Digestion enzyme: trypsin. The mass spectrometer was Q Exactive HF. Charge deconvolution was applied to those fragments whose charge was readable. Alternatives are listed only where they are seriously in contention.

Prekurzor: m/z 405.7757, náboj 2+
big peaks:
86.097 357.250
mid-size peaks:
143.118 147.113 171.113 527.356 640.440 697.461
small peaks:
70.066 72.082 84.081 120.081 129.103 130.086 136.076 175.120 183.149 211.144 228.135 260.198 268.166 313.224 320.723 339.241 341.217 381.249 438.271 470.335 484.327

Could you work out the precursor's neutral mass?
809.537 Da, calculated as (m/z − 1.00728) × 2.

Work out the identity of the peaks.
147.113 (y1 +K), 260.198 (y2 +L), 357.250 (y3 +P), 470.335 (y4 +I), 527.356 (y5 +G), 640.440 (y6 +L), 320.723 (y6^2+), 697.461 (y7 +G), 171.113 (b2 +LG), 341.217 (b4 +LG), 129.103 (y1-H2O), 130.086 (y1-NH3), 339.241 (y3-H2O), 143.118 (a2), 313.224 (a4), 183.149 (internal IP-CO), 211.144 (internal IP), 228.135 (internal GLG), 268.166 (internal GIP), 381.249 (internal LGIP), 70.066 (P immonium), 84.081 (K-NH3 immonium), 86.097 (L/I immonium)

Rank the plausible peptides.
LGLGIPLK
Certainty: 99%

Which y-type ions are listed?
y1, y2, y3, y4, y5, y6 and y7.

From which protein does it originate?
Pyrimidine-specific carbamoyl phosphate synthase-aspartate carbamoyl transferase (SMACR_00930, A0A8S8ZWV7), residues 754 to 761.

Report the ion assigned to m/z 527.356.
The ion at m/z 527.356 is y5, corresponding to the last 5 residues (GIPLK), charge 1+.

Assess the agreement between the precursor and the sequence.
With a calculated m/z of 405.7760, the error comes to -0.8 ppm.